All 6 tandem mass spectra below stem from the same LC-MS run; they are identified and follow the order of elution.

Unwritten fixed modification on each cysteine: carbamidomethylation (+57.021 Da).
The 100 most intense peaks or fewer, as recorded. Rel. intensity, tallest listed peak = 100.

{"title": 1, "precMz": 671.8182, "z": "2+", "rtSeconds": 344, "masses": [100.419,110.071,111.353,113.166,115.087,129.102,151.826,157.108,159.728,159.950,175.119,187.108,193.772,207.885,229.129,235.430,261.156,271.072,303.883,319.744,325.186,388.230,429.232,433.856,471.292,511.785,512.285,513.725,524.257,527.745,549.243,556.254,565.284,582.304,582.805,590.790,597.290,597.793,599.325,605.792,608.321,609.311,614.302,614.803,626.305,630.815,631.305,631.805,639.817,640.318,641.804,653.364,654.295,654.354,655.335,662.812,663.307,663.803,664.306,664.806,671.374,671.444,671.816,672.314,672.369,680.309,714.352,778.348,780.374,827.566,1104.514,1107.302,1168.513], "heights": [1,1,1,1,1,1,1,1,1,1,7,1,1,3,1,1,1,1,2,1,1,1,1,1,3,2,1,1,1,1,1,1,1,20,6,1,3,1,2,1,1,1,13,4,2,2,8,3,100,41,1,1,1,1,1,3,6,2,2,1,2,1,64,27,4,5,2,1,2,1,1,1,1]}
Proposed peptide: DVGHRDQM[+15.9949]AAAR
Certainty: probable
Peaks accounted for: 175.119 y1 | 388.230 y4 | 778.348 y7 | 614.302 y11²⁺ | 565.284 b5 | 680.309 b6 | 513.725 b9²⁺ | 549.243 b10²⁺ | 1168.513 b11 | 157.108 y1-H2O | 229.129 y2-NH3 | 599.325 y6-CH4SO | 714.352 y7-CH4SO | 527.745 y9-NH3²⁺ | 556.254 y10-NH3²⁺ | 582.304 y11-CH4SO²⁺ | 605.792 y11-NH3²⁺ | 1104.514 b11-CH4SO | 187.108 a2 | 639.817 precursor-CH4SO²⁺ | 662.812 precursor-H2O²⁺ | 663.307 precursor-NH3²⁺ | 671.816 precursor²⁺ | 110.071 Imm-H | 582.805 y11-CH4SO²⁺ isotope | 614.803 y11²⁺ isotope | 640.318 precursor-CH4SO²⁺ isotope | 663.803 precursor-NH3²⁺ isotope | 664.306 precursor-NH3²⁺ 2nd isotope | 664.806 precursor-NH3²⁺ 3rd isotope | 672.314 precursor²⁺ isotope

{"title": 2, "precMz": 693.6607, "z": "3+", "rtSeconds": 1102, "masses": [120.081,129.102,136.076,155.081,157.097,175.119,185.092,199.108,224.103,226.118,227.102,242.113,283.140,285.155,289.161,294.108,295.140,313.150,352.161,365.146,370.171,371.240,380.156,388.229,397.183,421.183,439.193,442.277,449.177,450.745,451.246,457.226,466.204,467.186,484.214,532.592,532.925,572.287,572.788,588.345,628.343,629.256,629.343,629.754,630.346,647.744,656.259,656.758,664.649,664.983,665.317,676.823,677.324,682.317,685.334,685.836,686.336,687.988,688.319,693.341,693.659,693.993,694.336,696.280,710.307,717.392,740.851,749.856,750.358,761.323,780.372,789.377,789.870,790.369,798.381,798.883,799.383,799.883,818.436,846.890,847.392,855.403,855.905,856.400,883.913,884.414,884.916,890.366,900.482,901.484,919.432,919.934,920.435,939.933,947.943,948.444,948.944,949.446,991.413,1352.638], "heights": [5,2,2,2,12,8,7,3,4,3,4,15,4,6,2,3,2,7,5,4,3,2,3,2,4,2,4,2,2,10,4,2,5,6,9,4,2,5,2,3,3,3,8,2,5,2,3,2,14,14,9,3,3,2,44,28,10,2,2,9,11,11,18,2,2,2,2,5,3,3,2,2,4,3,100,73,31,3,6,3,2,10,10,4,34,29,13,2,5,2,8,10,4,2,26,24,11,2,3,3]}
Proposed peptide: SPGAGNPEPEQDCAARAPVR
Certainty: secure
Peaks accounted for: 175.119 y1 | 371.240 y3 | 442.277 y4 | 900.482 y8 | 450.745 y8²⁺ | 572.287 y10²⁺ | 685.334 y12²⁺ | 749.856 y13²⁺ | 798.381 y14²⁺ | 855.403 y15²⁺ | 883.913 y16²⁺ | 919.432 y17²⁺ | 947.943 y18²⁺ | 664.649 y19³⁺ | 185.092 b2 | 242.113 b3 | 313.150 b4 | 370.171 b5 | 484.214 b6 | 710.307 b8 | 1352.638 y12-NH3 | 676.823 y12-NH3²⁺ | 740.851 y13-H2O²⁺ | 789.377 y14-H2O²⁺ | 789.870 y14-NH3²⁺ | 846.890 y15-NH3²⁺ | 224.103 b3-H2O | 295.140 b4-H2O | 352.161 b5-H2O | 466.204 b6-H2O | 467.186 b6-NH3 | 157.097 a2 | 285.155 a4 | 682.317 a8 | 687.988 precursor-NH3³⁺ | 693.659 precursor³⁺ | 155.081 internal PG | 199.108 internal PE-CO | 226.118 internal PGA | 227.102 internal PE | 283.140 internal PGAG | 397.183 internal PGAGN | 696.280 internal PEPEQD | 451.246 y8²⁺ isotope | 572.788 y10²⁺ isotope | 664.983 y19³⁺ isotope | 665.317 y19³⁺ 2nd isotope | 677.324 y12-NH3²⁺ isotope | 685.836 y12²⁺ isotope | 686.336 y12²⁺ 2nd isotope | 688.319 precursor-NH3³⁺ isotope | 693.993 precursor³⁺ isotope | 750.358 y13²⁺ isotope | 790.369 y14-NH3²⁺ isotope | 798.883 y14²⁺ isotope | 799.383 y14²⁺ 2nd isotope | 799.883 y14²⁺ 3rd isotope | 847.392 y15-NH3²⁺ isotope | 855.905 y15²⁺ isotope | 856.400 y15²⁺ 2nd isotope | 884.414 y16²⁺ isotope | 884.916 y16²⁺ 2nd isotope | 901.484 y8 isotope | 919.934 y17²⁺ isotope | 920.435 y17²⁺ 2nd isotope | 948.444 y18²⁺ isotope | 948.944 y18²⁺ 2nd isotope | 949.446 y18²⁺ 3rd isotope

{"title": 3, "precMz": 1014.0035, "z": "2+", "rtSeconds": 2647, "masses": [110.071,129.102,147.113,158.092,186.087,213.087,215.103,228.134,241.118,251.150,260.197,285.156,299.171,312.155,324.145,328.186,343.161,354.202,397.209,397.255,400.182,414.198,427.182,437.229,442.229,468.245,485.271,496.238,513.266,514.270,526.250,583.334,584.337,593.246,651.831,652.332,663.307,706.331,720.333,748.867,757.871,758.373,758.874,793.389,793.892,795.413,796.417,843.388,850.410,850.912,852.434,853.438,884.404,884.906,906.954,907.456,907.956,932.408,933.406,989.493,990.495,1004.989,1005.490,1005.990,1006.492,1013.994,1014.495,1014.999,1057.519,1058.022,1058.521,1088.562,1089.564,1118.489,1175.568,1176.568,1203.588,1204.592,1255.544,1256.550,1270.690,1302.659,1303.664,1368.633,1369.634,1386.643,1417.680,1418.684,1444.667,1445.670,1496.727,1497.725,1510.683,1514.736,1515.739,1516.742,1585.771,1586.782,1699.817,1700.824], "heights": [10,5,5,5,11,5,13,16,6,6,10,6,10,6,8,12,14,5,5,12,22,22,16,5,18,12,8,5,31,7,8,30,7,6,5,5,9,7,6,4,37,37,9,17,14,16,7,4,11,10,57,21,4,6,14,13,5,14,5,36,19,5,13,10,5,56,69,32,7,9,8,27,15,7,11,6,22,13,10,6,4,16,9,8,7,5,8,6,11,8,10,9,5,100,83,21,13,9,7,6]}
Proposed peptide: VDINAPDVDVHGPDWHLK
Certainty: secure
Peaks accounted for: 147.113 y1 | 260.197 y2 | 397.255 y3 | 583.334 y4 | 795.413 y6 | 852.434 y7 | 989.493 y8 | 1088.562 y9 | 1203.588 y10 | 1302.659 y11 | 651.831 y11²⁺ | 1417.680 y12 | 1514.736 y13 | 757.871 y13²⁺ | 1585.771 y14 | 793.389 y14²⁺ | 1699.817 y15 | 850.410 y15²⁺ | 906.954 y16²⁺ | 215.103 b2 | 328.186 b3 | 442.229 b4 | 513.266 b5 | 1175.568 b11 | 1444.667 b14 | 884.404 b16²⁺ | 129.102 y1-H2O | 1496.727 y13-H2O | 748.867 y13-H2O²⁺ | 496.238 b5-NH3 | 485.271 a5 | 1004.989 precursor-H2O²⁺ | 1005.490 precursor-NH3²⁺ | 1013.994 precursor²⁺ | 158.092 internal NA-CO | 186.087 internal NA | 213.087 internal PD | 228.134 internal IN | 251.150 internal HL | 299.171 internal INA | 312.155 internal PDV | 324.145 internal WH | 343.161 internal DIN | 414.198 internal DINA | 427.182 internal PDVD | 437.229 internal WHL | 526.250 internal PDVDV | 663.307 internal PDVDVH | 110.071 Imm-H | 514.270 b5 isotope | 584.337 y4 isotope | 652.332 y11²⁺ isotope | 758.373 y13²⁺ isotope | 758.874 y13²⁺ 2nd isotope | 793.892 y14²⁺ isotope | 796.417 y6 isotope | 850.912 y15²⁺ isotope | 853.438 y7 isotope | 884.906 b16²⁺ isotope | 907.456 y16²⁺ isotope | 907.956 y16²⁺ 2nd isotope | 990.495 y8 isotope | 1005.990 precursor-NH3²⁺ isotope | 1006.492 precursor-NH3²⁺ 2nd isotope | 1014.495 precursor²⁺ isotope | 1014.999 precursor²⁺ 2nd isotope | 1089.564 y9 isotope | 1176.568 b11 isotope | 1204.592 y10 isotope | 1303.664 y11 isotope | 1418.684 y12 isotope | 1445.670 b14 isotope | 1497.725 y13-H2O isotope | 1515.739 y13 isotope | 1516.742 y13 2nd isotope | 1586.782 y14 isotope | 1700.824 y15 isotope

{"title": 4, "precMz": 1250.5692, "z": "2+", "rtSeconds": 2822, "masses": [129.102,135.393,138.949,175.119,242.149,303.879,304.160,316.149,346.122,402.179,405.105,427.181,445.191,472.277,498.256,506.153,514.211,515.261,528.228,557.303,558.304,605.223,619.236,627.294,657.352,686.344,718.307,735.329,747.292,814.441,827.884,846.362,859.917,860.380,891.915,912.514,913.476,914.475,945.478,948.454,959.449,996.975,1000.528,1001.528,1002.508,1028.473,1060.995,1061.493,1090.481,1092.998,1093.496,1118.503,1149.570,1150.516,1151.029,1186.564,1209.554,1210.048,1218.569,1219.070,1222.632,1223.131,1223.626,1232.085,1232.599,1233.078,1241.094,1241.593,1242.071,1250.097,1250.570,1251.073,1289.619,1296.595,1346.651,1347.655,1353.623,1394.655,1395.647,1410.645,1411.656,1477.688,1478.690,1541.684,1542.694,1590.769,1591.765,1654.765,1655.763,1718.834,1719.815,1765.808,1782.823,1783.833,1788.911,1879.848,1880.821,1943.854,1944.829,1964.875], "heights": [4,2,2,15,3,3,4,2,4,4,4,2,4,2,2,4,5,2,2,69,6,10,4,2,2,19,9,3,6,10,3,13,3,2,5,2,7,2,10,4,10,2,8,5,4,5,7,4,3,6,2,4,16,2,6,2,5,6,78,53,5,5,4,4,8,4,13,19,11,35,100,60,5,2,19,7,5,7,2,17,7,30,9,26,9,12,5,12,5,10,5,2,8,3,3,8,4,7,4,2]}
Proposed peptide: VTDECIQIMGGM[+15.9949]GFMKEPGVER
Certainty: probable
Peaks accounted for: 175.119 y1 | 304.160 y2 | 557.303 y5 | 686.344 y6 | 814.441 y7 | 945.478 y8 | 1149.570 y10 | 1296.595 y11 | 1353.623 y12 | 1410.645 y13 | 1541.684 y14 | 1654.765 y15 | 827.884 y15²⁺ | 1782.823 y16 | 891.915 y16²⁺ | 948.454 y17²⁺ | 1028.473 y18²⁺ | 1092.998 y19²⁺ | 1150.516 y20²⁺ | 316.149 b3 | 445.191 b4 | 605.223 b5 | 718.307 b6 | 846.362 b7 | 959.449 b8 | 1090.481 b9 | 1943.854 b17 | 1232.599 y11-CH4SO | 1289.619 y12-CH4SO | 1346.651 y13-CH4SO | 1477.688 y14-CH4SO | 1590.769 y15-CH4SO | 1718.834 y16-CH4SO | 1765.808 y16-NH3 | 859.917 y16-CH4SO²⁺ | 1060.995 y19-CH4SO²⁺ | 1118.503 y20-CH4SO²⁺ | 427.181 b4-H2O | 1218.569 precursor-CH4SO²⁺ | 1250.570 precursor²⁺ | 242.149 internal IQ | 346.122 internal TDE | 402.179 internal CIQ | 405.105 internal DEC | 506.153 internal TDEC | 515.261 internal CIQI | 558.304 y5 isotope | 1061.493 y19-CH4SO²⁺ isotope | 1093.496 y19²⁺ isotope | 1219.070 precursor-CH4SO²⁺ isotope | 1251.073 precursor²⁺ isotope | 1347.655 y13-CH4SO isotope | 1411.656 y13 isotope | 1478.690 y14-CH4SO isotope | 1542.694 y14 isotope | 1591.765 y15-CH4SO isotope | 1655.763 y15 isotope | 1783.833 y16 isotope

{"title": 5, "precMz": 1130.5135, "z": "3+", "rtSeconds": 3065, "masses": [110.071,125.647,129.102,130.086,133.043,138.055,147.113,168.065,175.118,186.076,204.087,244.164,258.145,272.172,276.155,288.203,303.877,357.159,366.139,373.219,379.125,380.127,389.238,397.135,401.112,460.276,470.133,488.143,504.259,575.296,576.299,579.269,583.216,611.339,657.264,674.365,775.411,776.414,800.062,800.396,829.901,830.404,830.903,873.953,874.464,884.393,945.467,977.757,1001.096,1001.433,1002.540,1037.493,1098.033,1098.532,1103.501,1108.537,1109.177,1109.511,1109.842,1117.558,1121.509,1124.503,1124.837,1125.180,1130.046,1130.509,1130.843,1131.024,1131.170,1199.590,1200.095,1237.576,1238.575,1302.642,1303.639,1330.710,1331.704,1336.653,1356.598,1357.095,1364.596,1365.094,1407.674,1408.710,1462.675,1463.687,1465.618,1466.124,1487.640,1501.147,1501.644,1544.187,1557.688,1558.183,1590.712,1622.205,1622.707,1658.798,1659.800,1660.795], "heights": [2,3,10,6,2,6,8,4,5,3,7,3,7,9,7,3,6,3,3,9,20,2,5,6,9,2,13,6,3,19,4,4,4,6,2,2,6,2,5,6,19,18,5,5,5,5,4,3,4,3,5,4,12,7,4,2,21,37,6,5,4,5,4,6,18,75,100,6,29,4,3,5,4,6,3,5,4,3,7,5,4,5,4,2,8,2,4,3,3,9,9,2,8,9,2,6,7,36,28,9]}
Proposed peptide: RAFVHWYVGEGM[+15.9949]EEGEFSEAREDMAALEK
Certainty: probable
Peaks accounted for: 147.113 y1 | 276.155 y2 | 389.238 y3 | 460.276 y4 | 611.339 b5 | 1302.642 b11 | 1364.596 b23²⁺ | 1465.618 b25²⁺ | 1501.147 b26²⁺ | 1557.688 b27²⁺ | 1622.205 b28²⁺ | 129.102 y1-H2O | 130.086 y1-NH3 | 258.145 y2-H2O | 1109.177 precursor-CH4SO³⁺ | 1124.503 precursor-H2O³⁺ | 1130.509 precursor³⁺ | 110.071 Imm-H | 1109.511 precursor-CH4SO³⁺ isotope | 1109.842 precursor-CH4SO³⁺ 2nd isotope | 1124.837 precursor-H2O³⁺ isotope | 1125.180 precursor-H2O³⁺ 2nd isotope | 1130.843 precursor³⁺ isotope | 1131.170 precursor³⁺ 2nd isotope | 1303.639 b11 isotope | 1365.094 b23²⁺ isotope | 1466.124 b25²⁺ isotope | 1501.644 b26²⁺ isotope | 1558.183 b27²⁺ isotope | 1622.707 b28²⁺ isotope

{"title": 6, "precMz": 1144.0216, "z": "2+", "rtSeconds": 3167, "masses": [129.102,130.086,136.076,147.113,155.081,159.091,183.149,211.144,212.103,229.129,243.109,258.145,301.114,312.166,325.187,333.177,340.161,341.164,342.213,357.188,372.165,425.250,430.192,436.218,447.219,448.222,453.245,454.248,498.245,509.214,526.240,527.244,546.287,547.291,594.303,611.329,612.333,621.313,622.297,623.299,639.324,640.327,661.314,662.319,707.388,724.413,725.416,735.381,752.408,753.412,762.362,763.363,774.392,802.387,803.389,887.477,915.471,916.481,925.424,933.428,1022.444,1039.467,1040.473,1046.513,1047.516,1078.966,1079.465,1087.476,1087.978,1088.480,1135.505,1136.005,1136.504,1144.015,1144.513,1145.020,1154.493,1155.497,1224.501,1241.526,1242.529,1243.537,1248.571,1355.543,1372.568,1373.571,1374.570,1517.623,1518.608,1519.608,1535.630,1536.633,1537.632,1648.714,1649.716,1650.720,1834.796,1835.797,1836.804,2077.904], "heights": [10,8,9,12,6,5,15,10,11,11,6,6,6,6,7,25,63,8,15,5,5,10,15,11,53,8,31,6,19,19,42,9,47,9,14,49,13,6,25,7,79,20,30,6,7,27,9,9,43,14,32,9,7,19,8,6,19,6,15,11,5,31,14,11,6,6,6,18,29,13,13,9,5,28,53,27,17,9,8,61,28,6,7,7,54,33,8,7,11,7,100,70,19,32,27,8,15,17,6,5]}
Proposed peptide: LPGGQWIYMSDNYTDVNGEK
Certainty: secure
Peaks accounted for: 147.113 y1 | 333.177 y3 | 447.219 y4 | 546.287 y5 | 661.314 y6 | 762.362 y7 | 925.424 y8 | 1039.467 y9 | 1154.493 y10 | 1241.526 y11 | 1372.568 y12 | 1535.630 y13 | 1648.714 y14 | 1834.796 y15 | 1087.476 y19²⁺ | 211.144 b2 | 325.187 b4 | 453.245 b5 | 639.324 b6 | 752.408 b7 | 915.471 b8 | 1046.513 b9 | 1248.571 b11 | 129.102 y1-H2O | 130.086 y1-NH3 | 258.145 y2-H2O | 430.192 y4-NH3 | 1022.444 y9-NH3 | 1224.501 y11-NH3 | 1355.543 y12-NH3 | 1517.623 y13-H2O | 1518.608 y13-NH3 | 1078.966 y19-NH3²⁺ | 436.218 b5-NH3 | 621.313 b6-H2O | 622.297 b6-NH3 | 735.381 b7-NH3 | 183.149 a2 | 425.250 a5 | 611.329 a6 | 724.413 a7 | 887.477 a8 | 1135.505 precursor-NH3²⁺ | 1144.015 precursor²⁺ | 155.081 internal PG | 212.103 internal PGG | 243.109 internal GGQ | 301.114 internal NGE | 340.161 internal PGGQ | 372.165 internal GQW | 526.240 internal PGGQW | 136.076 Imm-Y | 159.091 Imm-W | 341.164 internal PGGQ isotope | 448.222 y4 isotope | 454.248 b5 isotope | 527.244 internal PGGQW isotope | 547.291 y5 isotope | 612.333 a6 isotope | 623.299 b6-NH3 isotope | 640.327 b6 isotope | 662.319 y6 isotope | 725.416 a7 isotope | 753.412 b7 isotope | 763.363 y7 isotope | 916.481 b8 isotope | 1040.473 y9 isotope | 1047.516 b9 isotope | 1079.465 y19-NH3²⁺ isotope | 1087.978 y19²⁺ isotope | 1088.480 y19²⁺ 2nd isotope | 1136.005 precursor-NH3²⁺ isotope | 1136.504 precursor-NH3²⁺ 2nd isotope | 1144.513 precursor²⁺ isotope | 1145.020 precursor²⁺ 2nd isotope | 1155.497 y10 isotope | 1242.529 y11 isotope | 1243.537 y11 2nd isotope | 1373.571 y12 isotope | 1374.570 y12 2nd isotope | 1519.608 y13-NH3 isotope | 1536.633 y13 isotope | 1537.632 y13 2nd isotope | 1649.716 y14 isotope | 1650.720 y14 2nd isotope | 1835.797 y15 isotope | 1836.804 y15 2nd isotope

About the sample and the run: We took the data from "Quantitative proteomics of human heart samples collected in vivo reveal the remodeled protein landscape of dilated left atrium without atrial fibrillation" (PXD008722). The sample was sourced from Homo sapiens. Experimental condition: material: right atrium biopsy; clinical group: mitral valve regurgitation; fraction: 10. Digestion of the proteins employed trypsin. The measurements used Q Exactive as the mass spectrometer and HCD for fragmentation.